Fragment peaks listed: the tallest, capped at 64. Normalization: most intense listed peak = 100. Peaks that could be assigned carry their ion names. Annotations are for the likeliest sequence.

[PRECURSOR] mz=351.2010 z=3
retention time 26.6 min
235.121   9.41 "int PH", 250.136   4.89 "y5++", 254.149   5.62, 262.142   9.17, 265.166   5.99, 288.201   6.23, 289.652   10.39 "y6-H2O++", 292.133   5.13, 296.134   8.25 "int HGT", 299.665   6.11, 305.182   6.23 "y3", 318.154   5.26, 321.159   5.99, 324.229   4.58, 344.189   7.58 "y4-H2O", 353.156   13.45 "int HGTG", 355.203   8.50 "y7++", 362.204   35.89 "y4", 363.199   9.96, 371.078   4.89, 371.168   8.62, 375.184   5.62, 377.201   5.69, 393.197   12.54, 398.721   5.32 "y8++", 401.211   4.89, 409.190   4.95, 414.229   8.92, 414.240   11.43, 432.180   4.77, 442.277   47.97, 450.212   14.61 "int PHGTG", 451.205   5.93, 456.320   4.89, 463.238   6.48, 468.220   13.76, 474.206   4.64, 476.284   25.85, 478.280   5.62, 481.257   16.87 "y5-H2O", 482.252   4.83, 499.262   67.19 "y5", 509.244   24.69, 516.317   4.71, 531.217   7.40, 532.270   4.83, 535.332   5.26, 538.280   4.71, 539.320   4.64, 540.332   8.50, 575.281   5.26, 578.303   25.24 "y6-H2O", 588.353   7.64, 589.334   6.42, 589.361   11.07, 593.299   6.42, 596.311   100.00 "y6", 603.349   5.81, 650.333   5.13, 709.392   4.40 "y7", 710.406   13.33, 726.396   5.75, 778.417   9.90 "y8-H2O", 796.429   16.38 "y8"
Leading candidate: GVVSLPHGTGK (99%)
Mods: none
Formula: C46H78N14O14
Precursor error: -1.0 ppm
Matched intensity: 48%
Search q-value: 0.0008
Taxon: Phocaeicola dorei
Neutral mass: 1050.581 Da

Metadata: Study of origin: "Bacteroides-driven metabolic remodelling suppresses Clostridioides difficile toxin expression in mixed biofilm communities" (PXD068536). Sample origin: Phocaeicola dorei CL02T00C15. The peptides come from proteins digested with trypsin. MS instrument: timsTOF Pro.